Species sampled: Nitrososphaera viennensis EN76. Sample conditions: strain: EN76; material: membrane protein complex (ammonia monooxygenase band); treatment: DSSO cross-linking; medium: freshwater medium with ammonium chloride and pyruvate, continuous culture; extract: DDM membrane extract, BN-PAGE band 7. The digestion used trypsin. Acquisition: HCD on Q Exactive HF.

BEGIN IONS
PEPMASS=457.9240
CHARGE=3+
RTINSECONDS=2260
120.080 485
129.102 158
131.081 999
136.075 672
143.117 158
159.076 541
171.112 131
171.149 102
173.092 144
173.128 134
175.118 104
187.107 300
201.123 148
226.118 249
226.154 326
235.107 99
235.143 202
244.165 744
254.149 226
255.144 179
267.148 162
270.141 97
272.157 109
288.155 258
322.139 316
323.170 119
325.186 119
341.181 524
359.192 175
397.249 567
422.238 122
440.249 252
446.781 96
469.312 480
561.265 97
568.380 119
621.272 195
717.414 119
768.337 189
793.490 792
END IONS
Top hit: SASAYVPQVPKPK (confident)
Chemical formula: C63H102N16O18; Calculated monoisotopic mass: 1370.7558 Da; Error: -4.1 ppm; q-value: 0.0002; From protein: Protein translocase subunit SecY (secY, A0A060HJD1); Position in protein: 17-29; Taxon: Nitrososphaera viennensis; Residues whose order the peaks leave open: S1-A2, S3-Y5, P7-Q8, P10-K11, P12-K13
Assignments: 244.165 [y2], 469.312 [y4], 568.380 [y5], 793.490 [y7], 397.249 [y7++], 446.781 [y8++], 159.076 [b2], 129.102 [y1-H2O], 226.154 [y2-H2O], 561.265 [b6-H2O], 131.081 [a2], 226.118 [internal PQ], 235.107 [internal AY], 322.139 [internal SAY], 325.186 [internal VPQ], 422.238 [internal PQVP], 136.075 [immonium Y]